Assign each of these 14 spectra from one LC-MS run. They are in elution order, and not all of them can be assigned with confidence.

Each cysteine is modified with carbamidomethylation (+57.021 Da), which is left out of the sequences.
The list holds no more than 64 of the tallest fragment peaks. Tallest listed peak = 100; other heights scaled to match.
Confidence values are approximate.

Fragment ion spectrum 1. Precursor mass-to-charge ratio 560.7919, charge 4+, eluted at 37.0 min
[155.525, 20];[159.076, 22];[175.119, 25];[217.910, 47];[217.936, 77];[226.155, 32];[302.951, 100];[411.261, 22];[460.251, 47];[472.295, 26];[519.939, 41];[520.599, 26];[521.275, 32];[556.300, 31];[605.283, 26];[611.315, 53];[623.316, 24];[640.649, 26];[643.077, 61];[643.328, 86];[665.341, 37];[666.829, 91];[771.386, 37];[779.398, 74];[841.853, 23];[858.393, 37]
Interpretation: SALHSSVPKSTNDRDATPLSR picked at isotope +1
Probability correct: 0.90
Other candidates: none
PTMs: none | Theoretical neutral mass: 2238.1353 Da
Labelled peaks: 159.076 b2, 175.119 y1, 472.295 y4, 519.939 y14+++, 556.300 y5-NH3, 623.316 y11++, 666.829 y12++, 779.398 b8

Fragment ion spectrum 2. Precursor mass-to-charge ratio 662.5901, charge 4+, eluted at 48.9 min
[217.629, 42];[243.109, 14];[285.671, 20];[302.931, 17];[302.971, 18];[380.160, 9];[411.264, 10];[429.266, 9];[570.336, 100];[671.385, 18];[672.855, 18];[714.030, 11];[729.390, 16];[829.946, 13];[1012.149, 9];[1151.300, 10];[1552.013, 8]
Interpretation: NQGFQDETKKGSLEVANQTPGLQR picked at isotope +2
Probability correct: 0.60
Other candidates: none of these, 0.40
Labelled peaks: 243.109 b2, 285.671 y5++, 570.336 y5, 671.385 y6

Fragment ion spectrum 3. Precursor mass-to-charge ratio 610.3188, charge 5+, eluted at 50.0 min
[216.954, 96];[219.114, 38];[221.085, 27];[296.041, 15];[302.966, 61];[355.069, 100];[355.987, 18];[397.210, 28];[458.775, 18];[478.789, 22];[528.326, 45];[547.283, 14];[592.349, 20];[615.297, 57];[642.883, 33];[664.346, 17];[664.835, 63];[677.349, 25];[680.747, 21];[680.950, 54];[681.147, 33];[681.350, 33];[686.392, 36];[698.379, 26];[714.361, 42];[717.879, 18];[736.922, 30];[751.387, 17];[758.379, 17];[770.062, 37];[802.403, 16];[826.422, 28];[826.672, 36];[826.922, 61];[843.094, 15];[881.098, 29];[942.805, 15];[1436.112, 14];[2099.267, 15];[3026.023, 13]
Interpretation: MPFQTSPGGKAEGGGATTSTQVMVIKRPGR picked at isotope +1
Probability correct: 0.60
Other candidates: none of these, 0.40
Labelled peaks: 478.789 y8++, 528.326 y9++, 592.349 y10++, 642.883 y11++, 686.392 y12++, 736.922 y13++

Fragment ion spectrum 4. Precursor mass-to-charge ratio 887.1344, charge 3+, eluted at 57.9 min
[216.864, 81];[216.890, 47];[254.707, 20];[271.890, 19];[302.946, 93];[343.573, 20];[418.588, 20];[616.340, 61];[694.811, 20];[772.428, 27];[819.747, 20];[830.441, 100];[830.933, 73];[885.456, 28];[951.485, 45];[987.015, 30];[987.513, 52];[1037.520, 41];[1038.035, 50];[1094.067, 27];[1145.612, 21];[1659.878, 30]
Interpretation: LAWTLTANQPSSQATTSKGVPSAVSR picked at isotope +1
Probability correct: 0.90
Other candidates: none
PTMs: none | Theoretical neutral mass: 2657.3773 Da
Labelled peaks: 616.340 y6, 772.428 y8, 830.441 y17++, 885.456 y18-H2O++, 951.485 y19++, 987.015 y20++, 987.513 y20++ isotope, 1037.520 y21++, 1094.067 y22++, 1659.878 y17

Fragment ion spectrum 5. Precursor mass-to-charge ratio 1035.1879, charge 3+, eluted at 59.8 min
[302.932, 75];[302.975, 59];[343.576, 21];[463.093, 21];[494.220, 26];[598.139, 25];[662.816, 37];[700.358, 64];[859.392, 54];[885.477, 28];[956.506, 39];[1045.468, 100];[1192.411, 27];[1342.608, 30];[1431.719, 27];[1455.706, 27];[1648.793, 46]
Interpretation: RVGAGDTSDWPTVLSESSTTVAGKPEKGNGV picked at isotope +1
Probability correct: 0.60
Other candidates: none of these, 0.40
Labelled peaks: 662.816 b13-H2O++, 700.358 y7, 859.392 b9, 885.477 y9, 956.506 y10, 1045.468 b10, 1342.608 b13, 1431.719 y15, 1455.706 b14

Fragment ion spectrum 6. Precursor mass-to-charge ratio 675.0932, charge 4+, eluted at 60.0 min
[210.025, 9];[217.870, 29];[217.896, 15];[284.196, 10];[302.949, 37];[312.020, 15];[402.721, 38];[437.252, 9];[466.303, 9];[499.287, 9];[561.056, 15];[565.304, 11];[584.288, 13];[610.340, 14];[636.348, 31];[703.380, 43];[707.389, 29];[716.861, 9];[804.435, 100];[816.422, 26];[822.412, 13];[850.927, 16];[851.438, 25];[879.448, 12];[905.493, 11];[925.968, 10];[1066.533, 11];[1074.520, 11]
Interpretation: ALVTVHVRDLDEGPECTPAAQYVR picked at isotope +1
Probability correct: 0.90
Other candidates: none
PTMs: only the fixed ones | Theoretical neutral mass: 2695.3388 Da
Labelled peaks: 284.196 b3, 402.721 y7++, 437.252 y3, 466.303 b5-H2O, 565.304 y4, 610.340 b11++, 636.348 y5, 703.380 b13++, 707.389 y6, 804.435 y7, 816.422 b15++, 905.493 y8, 1066.533 b20++

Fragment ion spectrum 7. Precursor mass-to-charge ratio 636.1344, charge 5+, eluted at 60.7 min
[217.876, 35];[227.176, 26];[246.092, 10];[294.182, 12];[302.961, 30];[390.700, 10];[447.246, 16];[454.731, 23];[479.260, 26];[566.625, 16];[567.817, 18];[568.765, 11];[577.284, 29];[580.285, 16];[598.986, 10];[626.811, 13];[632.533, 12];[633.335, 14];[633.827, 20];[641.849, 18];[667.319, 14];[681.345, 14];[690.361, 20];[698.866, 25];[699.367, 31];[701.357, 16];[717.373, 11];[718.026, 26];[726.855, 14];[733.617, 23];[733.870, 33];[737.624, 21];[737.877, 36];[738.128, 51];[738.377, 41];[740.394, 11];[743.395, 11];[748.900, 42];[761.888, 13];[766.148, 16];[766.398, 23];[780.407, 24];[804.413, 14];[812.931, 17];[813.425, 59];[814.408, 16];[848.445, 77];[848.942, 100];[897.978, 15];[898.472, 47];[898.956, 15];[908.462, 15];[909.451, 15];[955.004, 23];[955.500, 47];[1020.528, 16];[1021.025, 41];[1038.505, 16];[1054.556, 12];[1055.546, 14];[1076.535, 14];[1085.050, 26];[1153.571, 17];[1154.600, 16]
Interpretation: none found

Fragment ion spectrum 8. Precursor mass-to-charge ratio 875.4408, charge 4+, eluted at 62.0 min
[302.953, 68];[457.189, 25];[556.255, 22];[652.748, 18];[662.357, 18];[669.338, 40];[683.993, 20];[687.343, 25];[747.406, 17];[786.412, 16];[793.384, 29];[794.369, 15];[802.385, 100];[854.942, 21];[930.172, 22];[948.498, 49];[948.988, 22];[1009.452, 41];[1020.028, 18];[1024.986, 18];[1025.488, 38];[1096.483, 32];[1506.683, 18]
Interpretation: KQLVKAEAEAGAGSPTSTPAPPEALSSEMSELSAR picked at isotope +1
Probability correct: 0.55
Other candidates: none of these, 0.45
Labelled peaks: 662.357 y6, 793.384 y7, 802.385 y15++, 854.942 b18-H2O++, 1009.452 y9, 1096.483 y10, 1506.683 y14

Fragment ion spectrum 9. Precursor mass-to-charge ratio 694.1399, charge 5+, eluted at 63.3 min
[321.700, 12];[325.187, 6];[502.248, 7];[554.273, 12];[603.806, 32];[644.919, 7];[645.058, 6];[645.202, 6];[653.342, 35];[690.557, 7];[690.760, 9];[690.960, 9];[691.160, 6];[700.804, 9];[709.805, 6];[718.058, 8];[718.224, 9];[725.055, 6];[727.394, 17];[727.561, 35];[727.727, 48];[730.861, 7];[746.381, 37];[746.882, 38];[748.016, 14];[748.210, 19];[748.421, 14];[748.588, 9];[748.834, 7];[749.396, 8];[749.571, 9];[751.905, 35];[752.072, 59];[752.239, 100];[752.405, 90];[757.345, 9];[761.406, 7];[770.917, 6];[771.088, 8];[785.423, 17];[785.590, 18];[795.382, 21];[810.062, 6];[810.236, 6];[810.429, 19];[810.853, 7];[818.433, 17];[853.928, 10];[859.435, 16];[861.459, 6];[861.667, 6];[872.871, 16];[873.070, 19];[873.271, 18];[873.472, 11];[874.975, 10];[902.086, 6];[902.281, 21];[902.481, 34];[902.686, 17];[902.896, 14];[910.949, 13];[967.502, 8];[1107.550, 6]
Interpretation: unassigned

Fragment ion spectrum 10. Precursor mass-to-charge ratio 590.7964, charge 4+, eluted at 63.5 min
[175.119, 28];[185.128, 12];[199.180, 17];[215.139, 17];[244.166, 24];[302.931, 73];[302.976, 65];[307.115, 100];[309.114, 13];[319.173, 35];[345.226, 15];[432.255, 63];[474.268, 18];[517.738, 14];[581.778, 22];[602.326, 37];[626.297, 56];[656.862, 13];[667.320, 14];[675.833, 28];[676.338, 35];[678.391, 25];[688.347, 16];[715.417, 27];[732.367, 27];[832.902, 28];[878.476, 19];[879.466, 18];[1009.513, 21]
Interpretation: THHALQNYSQAVMYLQEGLR picked at isotope +1
Probability correct: 0.90
Other candidates: none
PTMs: none | Theoretical neutral mass: 2358.1539 Da
Labelled peaks: 175.119 y1, 345.226 y3, 474.268 y4, 517.738 b9-H2O++, 581.778 b10-H2O++, 602.326 y5, 626.297 b11++, 667.320 b12-NH3++, 675.833 b12++, 676.338 b12++ isotope, 688.347 b6, 715.417 y6, 878.476 y7, 1009.513 y8

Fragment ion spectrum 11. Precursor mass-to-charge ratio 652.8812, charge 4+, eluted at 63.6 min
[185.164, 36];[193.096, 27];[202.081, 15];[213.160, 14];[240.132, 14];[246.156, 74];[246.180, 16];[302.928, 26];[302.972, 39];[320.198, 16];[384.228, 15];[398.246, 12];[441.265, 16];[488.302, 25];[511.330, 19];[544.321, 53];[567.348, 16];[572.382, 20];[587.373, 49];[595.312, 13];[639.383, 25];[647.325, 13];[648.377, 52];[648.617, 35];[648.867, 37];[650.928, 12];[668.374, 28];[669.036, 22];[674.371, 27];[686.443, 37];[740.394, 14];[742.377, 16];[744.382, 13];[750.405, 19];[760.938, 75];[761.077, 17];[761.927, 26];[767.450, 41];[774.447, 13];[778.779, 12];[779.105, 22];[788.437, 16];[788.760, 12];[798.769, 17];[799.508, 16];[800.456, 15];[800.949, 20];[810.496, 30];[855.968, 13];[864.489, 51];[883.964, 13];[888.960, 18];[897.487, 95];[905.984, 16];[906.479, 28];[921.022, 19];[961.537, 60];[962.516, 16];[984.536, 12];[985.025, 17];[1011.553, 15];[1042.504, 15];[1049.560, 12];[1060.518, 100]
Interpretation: VLNALKPEKDVDGVTDINLGKLVR picked at isotope +2
Probability correct: 0.35
Other candidates: none of these, 0.65
Labelled peaks: 185.164 a2, 213.160 b2, 398.246 b4, 488.302 b9-H2O++, 511.330 b5, 572.382 y5, 798.769 y22+++, 799.508 y7, 984.536 y18++

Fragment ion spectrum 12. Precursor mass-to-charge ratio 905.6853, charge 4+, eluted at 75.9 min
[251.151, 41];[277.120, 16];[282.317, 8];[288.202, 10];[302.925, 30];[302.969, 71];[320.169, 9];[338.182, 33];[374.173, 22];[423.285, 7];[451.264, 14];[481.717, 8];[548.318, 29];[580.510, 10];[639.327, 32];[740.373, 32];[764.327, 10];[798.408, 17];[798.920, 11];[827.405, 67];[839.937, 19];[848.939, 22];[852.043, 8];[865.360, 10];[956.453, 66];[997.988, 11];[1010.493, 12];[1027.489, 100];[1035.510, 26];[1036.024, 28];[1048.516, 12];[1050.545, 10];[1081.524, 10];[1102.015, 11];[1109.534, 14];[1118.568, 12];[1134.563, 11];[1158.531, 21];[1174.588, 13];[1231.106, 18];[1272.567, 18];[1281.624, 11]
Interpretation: IHSPIPDMSKFATGITPFEFENMAESTGMYLR picked at isotope +2
Probability correct: 0.90
Other candidates: none
PTMs: none | Theoretical neutral mass: 3616.7040 Da
Labelled peaks: 251.151 b2, 277.120 internal FE, 288.202 y2, 320.169 y5++, 338.182 b3, 374.173 internal PFE, 451.264 y3, 548.318 b5, 639.327 y5, 740.373 y6, 764.327 internal PFEFEN, 798.408 b15++, 827.405 y7, 839.937 b16-H2O++, 848.939 b16++, 956.453 y8, 1027.489 y9, 1035.510 b19++, 1158.531 y10, 1272.567 y11

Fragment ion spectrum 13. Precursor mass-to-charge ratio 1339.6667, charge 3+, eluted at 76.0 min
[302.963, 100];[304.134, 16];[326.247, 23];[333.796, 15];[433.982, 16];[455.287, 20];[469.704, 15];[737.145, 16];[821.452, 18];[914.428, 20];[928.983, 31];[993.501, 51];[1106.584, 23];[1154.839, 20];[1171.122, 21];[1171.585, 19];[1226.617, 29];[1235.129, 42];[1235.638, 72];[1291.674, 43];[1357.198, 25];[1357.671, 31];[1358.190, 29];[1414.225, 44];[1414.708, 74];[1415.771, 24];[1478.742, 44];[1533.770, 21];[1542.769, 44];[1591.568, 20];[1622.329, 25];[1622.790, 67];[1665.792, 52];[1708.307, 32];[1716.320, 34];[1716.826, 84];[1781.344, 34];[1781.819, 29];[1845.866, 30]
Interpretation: LLVEETSCQQN[Deamidated]MIQELIETNQQLRNELQLEQSR picked at isotope +1
Probability correct: 0.70
Other candidates: LLVEETSCQQ[Deamidated]NMIQELIETNQQLRNELQLEQSR picked at isotope +1, 0.15
Labelled peaks, taking the likeliest candidate: 326.247 b3, 455.287 b4, 914.428 b8-H2O, 928.983 y15++, 993.501 y16++, 1106.584 y18++, 1226.617 y20-NH3++, 1235.129 y20++, 1235.638 y20++ isotope, 1291.674 y21++, 1357.198 y22++, 1414.708 y23++, 1478.742 y24++, 1533.770 y25-H2O++, 1542.769 y25++, 1622.790 y26++, 1708.307 y28-NH3++, 1716.826 y28++, 1781.344 y29++, 1845.866 y30++

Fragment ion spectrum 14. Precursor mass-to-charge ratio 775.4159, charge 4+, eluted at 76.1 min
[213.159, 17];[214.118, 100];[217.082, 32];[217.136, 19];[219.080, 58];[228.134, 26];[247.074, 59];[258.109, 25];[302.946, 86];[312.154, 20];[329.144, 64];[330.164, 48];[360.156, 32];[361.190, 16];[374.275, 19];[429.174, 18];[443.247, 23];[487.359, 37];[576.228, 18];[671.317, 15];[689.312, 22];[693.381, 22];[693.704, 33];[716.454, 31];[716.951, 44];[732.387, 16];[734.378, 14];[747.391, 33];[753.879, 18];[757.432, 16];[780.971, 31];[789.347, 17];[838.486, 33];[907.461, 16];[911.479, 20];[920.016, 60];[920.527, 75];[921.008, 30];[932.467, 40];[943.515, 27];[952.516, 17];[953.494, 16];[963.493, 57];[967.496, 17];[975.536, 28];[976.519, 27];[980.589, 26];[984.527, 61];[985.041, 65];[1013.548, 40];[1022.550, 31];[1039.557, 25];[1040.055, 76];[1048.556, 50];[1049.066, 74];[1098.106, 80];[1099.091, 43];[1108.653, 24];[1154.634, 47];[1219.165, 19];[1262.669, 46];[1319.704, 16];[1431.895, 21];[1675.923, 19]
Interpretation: NVDMLSELVQEYDEPILKHLQDIKVK picked at isotope +2
Probability correct: 0.99
Other candidates: none
PTMs: none | Theoretical neutral mass: 3095.6213 Da
Labelled peaks: 214.118 b2, 312.154 internal LSE-H2O, 329.144 b3, 330.164 internal LSE, 360.156 internal DML, 374.275 y3, 443.247 internal LSEL, 487.359 y4, 716.454 y12++, 716.951 y12++ isotope, 780.971 y13++, 789.347 b7, 838.486 y14++, 920.016 y15++, 975.536 y16-H2O++, 980.589 y8, 984.527 y16++, 1039.557 y17-H2O++, 1040.055 y17-NH3++, 1048.556 y17++, 1049.066 y17++ isotope, 1098.106 y18++, 1154.634 y19++, 1219.165 y20++, 1262.669 y21++, 1431.895 y12

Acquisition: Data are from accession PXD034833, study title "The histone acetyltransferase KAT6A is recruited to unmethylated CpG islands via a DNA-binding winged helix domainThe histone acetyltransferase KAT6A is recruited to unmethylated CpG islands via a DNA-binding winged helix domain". Sample: Homo sapiens. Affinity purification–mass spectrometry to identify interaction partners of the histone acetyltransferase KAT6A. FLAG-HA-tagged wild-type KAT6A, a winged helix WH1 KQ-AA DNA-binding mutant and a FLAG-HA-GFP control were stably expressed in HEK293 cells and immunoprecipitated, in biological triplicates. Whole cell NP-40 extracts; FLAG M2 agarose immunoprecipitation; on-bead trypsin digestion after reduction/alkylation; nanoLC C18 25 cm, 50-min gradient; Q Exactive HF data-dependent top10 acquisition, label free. Sample conditions: strain: HEK293; material: cells; extract: FLAG immunoprecipitation. The digestion used trypsin. Spectra were acquired by HCD fragmentation; the instrument was Q Exactive HF.